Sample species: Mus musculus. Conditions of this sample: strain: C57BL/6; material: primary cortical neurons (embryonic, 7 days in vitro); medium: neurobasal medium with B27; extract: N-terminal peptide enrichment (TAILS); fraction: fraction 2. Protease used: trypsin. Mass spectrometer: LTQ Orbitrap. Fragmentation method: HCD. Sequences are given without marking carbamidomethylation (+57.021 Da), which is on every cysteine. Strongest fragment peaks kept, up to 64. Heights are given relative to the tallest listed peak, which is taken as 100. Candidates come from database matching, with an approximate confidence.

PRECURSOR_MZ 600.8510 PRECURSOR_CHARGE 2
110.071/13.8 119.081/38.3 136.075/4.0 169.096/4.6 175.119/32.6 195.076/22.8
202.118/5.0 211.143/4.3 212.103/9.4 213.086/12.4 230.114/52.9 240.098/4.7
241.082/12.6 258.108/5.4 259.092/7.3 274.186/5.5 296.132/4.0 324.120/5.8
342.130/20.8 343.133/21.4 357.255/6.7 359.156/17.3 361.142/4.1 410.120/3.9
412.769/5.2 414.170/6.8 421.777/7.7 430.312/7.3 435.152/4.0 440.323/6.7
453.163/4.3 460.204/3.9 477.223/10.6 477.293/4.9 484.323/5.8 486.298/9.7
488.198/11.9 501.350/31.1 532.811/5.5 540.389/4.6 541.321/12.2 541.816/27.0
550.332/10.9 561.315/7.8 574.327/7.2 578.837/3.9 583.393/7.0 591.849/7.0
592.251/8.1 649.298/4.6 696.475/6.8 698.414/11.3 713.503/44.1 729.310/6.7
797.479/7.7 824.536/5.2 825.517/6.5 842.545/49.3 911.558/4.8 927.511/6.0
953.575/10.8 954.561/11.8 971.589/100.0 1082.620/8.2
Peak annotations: {"175.119": "y1+", "274.186": "y2+", "430.312": "y3+", "501.350": "y4+", "713.503": "y6+", "357.255": "y6++", "842.545": "y7+", "421.777": "y7++", "971.589": "y8+", "486.298": "y8++", "550.332": "y9++", "230.114": "b2+", "359.156": "b3+", "488.198": "b4+", "927.511": "b8+", "484.323": "y4-NH3+", "583.393": "y5-NH3+", "696.475": "y6-NH3+", "824.536": "y7-H2O+", "825.517": "y7-NH3+", "412.769": "y7-H2O++", "953.575": "y8-H2O+", "954.561": "y8-NH3+", "477.293": "y8-H2O++", "1082.620": "y9-NH3+", "541.321": "y9-H2O++", "541.816": "y9-NH3++", "212.103": "b2-H2O+", "213.086": "b2-NH3+", "342.130": "b3-NH3+", "202.118": "a2+", "460.204": "a4+", "591.849": "precursor-H2O++", "240.098": "int(QE-H2O)", "241.082": "int(EE-H2O)", "258.108": "int(QE)", "259.092": "int(EE)", "440.323": "int(IVAK(me2))"}
First choice: TQEEIVAK(me2)VR
Confidence: 90%
Could also be: none
Mods: dimethylation on K8
Chemical formula: C52H93N15O17
Calculated monoisotopic mass: 1199.6874 Da
Mass error: +0.1 ppm
Intensity explained: 73%
Bonds covered: 8 of 9
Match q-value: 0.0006
From protein: Protein disulfide-isomerase A4 (Pdia4, P08003)
Residues: 149-158
Neutral mass: 1199.687 Da
Stretches of unproven order: I5-V6